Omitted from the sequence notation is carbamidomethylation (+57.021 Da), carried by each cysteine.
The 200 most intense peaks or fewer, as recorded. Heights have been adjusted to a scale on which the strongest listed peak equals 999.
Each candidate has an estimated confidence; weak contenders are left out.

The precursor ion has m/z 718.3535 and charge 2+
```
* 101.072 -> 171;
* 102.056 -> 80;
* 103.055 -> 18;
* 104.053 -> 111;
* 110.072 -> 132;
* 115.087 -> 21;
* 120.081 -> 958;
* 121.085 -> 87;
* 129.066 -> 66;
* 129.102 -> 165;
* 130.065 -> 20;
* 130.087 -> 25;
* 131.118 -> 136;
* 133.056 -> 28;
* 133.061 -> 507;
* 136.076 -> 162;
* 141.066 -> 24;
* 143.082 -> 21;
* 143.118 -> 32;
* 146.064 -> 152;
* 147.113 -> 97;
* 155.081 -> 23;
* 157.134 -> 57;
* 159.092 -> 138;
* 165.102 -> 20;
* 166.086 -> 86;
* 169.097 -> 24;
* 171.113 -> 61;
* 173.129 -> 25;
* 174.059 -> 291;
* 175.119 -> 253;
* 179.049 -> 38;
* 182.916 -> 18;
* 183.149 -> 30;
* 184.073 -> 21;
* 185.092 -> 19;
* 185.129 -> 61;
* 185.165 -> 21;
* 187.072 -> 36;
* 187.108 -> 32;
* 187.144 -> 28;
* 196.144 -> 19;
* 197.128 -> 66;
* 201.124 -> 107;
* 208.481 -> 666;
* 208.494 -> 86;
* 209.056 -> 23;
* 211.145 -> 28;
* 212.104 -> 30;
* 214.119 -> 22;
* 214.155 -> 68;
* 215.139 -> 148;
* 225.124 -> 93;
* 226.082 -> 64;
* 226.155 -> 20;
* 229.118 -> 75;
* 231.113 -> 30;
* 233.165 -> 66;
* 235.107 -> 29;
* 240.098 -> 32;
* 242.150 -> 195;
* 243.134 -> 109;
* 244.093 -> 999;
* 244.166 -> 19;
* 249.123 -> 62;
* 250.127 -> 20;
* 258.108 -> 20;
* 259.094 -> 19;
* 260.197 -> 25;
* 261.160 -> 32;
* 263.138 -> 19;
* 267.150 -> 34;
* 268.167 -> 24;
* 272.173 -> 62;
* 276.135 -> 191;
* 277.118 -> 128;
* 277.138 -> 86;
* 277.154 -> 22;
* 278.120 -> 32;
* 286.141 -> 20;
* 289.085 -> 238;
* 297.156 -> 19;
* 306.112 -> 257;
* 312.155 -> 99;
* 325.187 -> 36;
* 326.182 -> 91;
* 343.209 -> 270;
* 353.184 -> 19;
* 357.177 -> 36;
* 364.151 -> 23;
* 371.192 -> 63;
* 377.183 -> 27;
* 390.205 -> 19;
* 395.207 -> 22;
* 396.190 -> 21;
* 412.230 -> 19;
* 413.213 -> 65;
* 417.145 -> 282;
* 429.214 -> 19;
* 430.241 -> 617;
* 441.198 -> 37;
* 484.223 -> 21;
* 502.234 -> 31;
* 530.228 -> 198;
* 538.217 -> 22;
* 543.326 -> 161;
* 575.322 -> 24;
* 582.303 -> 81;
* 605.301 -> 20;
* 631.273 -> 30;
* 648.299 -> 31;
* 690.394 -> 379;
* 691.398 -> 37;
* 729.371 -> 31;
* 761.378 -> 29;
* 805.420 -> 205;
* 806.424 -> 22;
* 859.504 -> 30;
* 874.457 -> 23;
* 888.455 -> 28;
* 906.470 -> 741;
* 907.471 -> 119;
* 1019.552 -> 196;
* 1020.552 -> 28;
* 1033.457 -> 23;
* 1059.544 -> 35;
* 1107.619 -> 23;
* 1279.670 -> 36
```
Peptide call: (+42.01)-MDQITDFISPAR, 90%
Formula: C62H98N16O21S; Error: +7.7 ppm; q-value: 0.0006; Protein match: Protein transport protein Sec61 subunit gamma (BOX15_Mlig007510g1, A0A267ECV8); Residues: 1-12; Precursor neutral mass: 1434.692 Da
Fragment assignments:
* 175.119 = y1
* 343.209 = y3
* 430.241 = y4
* 543.326 = y5
* 690.394 = y6
* 805.420 = y7
* 906.470 = y8
* 1019.552 = y9
* 174.059 = b1
* 289.085 = b2
* 417.145 = b3
* 530.228 = b4
* 631.273 = b5
* 326.182 = y3-NH3
* 412.230 = y4-H2O
* 413.213 = y4-NH3
* 888.455 = y8-H2O
* 146.064 = a1
* 502.234 = a4
* 169.097 = internal-PA
* 173.129 = internal-IS-CO
* 185.092 = internal-SP
* 187.144 = internal-IT-CO
* 197.128 = internal-IT-H2O
* 201.124 = internal-IS
* 214.155 = internal-QI-CO
* 215.139 = internal-IT
* 233.165 = internal-FI-CO
* 242.150 = internal-QI
* 244.093 = internal-DQ
* 261.160 = internal-FI
* 357.177 = internal-DQI
* 364.151 = internal-TDF
* 101.072 = Imm-Q
* 104.053 = Imm-M
* 120.081 = Imm-F
* 121.085 = Imm-F iso1
* 691.398 = y6 iso1
* 806.424 = y7 iso1
* 907.471 = y8 iso1
* 1020.552 = y9 iso1

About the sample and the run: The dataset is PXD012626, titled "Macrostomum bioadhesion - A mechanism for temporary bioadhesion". The sample was prepared from Macrostomum lignano. Sample conditions: strain: DV1; material: tail tissue; extract: deglycosylated. Proteolysis was carried out with trypsin. MS/MS on Q Exactive, fragmentation by HCD.